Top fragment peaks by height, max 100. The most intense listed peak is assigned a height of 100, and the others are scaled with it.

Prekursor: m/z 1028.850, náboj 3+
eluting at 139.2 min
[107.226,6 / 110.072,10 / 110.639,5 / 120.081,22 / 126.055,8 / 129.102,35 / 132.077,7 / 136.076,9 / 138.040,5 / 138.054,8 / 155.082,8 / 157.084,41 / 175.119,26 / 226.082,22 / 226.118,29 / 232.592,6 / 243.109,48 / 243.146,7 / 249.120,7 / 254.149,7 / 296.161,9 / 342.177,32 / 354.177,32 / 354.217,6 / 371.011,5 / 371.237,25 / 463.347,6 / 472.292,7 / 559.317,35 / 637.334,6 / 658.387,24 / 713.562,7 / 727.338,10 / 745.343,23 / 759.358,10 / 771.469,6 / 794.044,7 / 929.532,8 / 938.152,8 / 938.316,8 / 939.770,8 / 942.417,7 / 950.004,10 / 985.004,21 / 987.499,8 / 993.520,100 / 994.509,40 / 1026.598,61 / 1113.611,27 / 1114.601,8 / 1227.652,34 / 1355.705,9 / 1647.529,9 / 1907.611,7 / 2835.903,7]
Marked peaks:
ion	m/z
y1 +R	175.119
y3 +PV	371.237
y4 +T	472.292
y5 +S	559.317
y6 +V	658.387
y7 +L	771.469
y9 +SA	929.532
y10 +P	1026.598
y11 +S	1113.611
y12 +N	1227.652
y13 +Q	1355.705
y19^2+	993.520
b2 +NQ	243.109
b3 +V	342.177
b7	745.343
y3-17	354.217
y19-17^2+	985.004
b2-17	226.082
b7-18	727.338
int. PQ	226.118
int. PPT	296.161
int. PQQ	354.177
imm(F)	120.081
Possible sequences:
  NQVSSQTPQQPPTSTFQNSPSALVSTPVR at M+1 - more likely than not, 80%
Measured neutral mass: 3083.528 Da (M+1 peak)

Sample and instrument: The sample derives from Homo sapiens. Digestion was done with trypsin. The spectra were recorded with HCD fragmentation.